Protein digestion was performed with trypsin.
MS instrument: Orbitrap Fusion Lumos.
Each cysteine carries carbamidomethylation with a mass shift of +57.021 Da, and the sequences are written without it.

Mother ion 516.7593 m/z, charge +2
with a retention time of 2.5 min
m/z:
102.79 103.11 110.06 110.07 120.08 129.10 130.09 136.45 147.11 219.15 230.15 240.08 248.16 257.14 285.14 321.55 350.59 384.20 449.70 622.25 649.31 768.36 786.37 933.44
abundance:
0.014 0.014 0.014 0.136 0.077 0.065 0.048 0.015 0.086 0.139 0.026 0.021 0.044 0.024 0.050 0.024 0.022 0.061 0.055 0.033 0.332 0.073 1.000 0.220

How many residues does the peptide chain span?
9 amino acid residues.

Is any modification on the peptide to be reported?
None to report.

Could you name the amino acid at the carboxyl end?
Lysine [K].

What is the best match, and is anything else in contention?
  VFHGNETTK - 99%

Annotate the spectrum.
110.07 immonium H, 120.08 immonium F, 129.10 y1-H2O, 130.09 y1-NH3, 147.11 y1, 219.15 a2, 230.15 y2-H2O, 248.16 y2, 285.14 int. FH, 384.20 b3, 649.31 y6, 768.36 y7-H2O, 786.37 y7, 933.44 y8

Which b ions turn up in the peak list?
b3.

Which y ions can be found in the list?
y1, y2, y6, y7 and y8.

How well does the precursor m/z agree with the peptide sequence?
Theoretical m/z = 516.7591, thus error = +0.4 ppm.

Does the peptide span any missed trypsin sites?
No site was missed.